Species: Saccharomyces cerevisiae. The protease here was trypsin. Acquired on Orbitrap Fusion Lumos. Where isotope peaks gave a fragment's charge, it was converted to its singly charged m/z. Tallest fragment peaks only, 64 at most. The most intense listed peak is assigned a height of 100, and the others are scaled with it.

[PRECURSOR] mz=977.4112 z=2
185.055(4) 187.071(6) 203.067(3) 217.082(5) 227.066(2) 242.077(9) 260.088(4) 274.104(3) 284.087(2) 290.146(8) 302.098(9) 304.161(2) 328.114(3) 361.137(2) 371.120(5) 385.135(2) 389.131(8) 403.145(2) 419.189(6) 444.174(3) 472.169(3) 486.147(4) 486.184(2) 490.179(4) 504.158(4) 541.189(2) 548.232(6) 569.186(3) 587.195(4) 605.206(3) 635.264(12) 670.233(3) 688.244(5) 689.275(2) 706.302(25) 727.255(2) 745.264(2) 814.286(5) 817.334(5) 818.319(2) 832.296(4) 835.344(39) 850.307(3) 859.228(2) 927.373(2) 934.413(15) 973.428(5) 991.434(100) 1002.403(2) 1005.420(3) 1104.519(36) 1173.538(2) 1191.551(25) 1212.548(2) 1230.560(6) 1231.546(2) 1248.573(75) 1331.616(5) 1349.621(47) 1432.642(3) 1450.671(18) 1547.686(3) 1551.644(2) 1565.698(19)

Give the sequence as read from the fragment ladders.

The uncharged mass of the precursor at m/z 977.4112 (2+) is 1952.808 Da.

The y-ion series, read from the C-terminus, with a start of 19.018 (water plus a proton):
y2 290.146: +271.128 = tentatively D + R, order unknown
y3 419.189: +129.043 = E
y4 548.232: +129.043 = E
y5 635.264: +87.032 = S
y6 706.302: +71.038 = A
y7 835.344: +129.042 = E
y8 934.413: +99.069 = V
y9 991.434: +57.021 = G
y10 1104.519: +113.085 = L/I
y11 1191.551: +87.032 = S
y12 1248.573: +57.022 = G
y13 1349.621: +101.048 = T
y14 1450.671: +101.050 = T
y15 1565.698: +115.027 = D
Whole peptide (MH+) minus the last y ion: 388.12 = an unresolved gap

The b-ion series, read from the N-terminus, with a start of 1.007 (one proton):
b2 203.067: +202.060 = tentatively A + M, or C + V, or D + S, order unknown
b3 260.088: +57.021 = G
b4 389.131: +129.043 = E
b5 504.158: +115.027 = D
b6 605.206: +101.048 = T
b? 850.307: +245.101 = tentatively M + N, order unknown

Reading, N- to C-terminus: [gap 202.060]GEDTTGSLGVEASEE[gap 271.128] (unresolved stretches are given as masses). L is written for L/I.

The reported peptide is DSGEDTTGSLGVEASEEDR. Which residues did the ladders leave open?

202.060 Da is DS, whose residues add up to 202.059.
271.128 Da is DR, whose residues add up to 271.128.
Whole peptide: calculated 1952.808 Da, measured 1952.808.

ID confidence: 0.99
Explained peaks: {"b_2-H2O": 185.055, "int GE": 187.071, "b_2": 203.067, "int DT": 217.082, "b_3-H2O": 242.077, "b_3": 260.088, "int SGE": 274.104, "int GED-H2O": 284.087, "y_2": 290.146, "int GED": 302.098, "a_4": 361.137, "b_4-H2O": 371.120, "b_4": 389.131, "int GEDT": 403.145, "y_3": 419.189, "b_5-H2O": 486.147, "b_5": 504.158, "y_4": 548.232, "b_6-H2O": 587.195, "b_6": 605.206, "y_5": 635.264, "b_7-H2O": 688.244, "y_6-NH3": 689.275, "y_6": 706.302, "b_8-H2O": 745.264, "y_7-H2O": 817.334, "y_7-NH3": 818.319, "b_9-H2O": 832.296, "y_7": 835.344, "b_9": 850.307, "y_8": 934.413, "y_9-H2O": 973.428, "y_9": 991.434, "b_11-H2O": 1002.403, "y_10": 1104.519, "y_11-H2O": 1173.538, "y_11": 1191.551, "y_12-H2O": 1230.560, "y_12-NH3": 1231.546, "y_12": 1248.573, "y_13-H2O": 1331.616, "y_13": 1349.621, "y_14": 1450.671, "y_15-H2O": 1547.686, "y_15": 1565.698}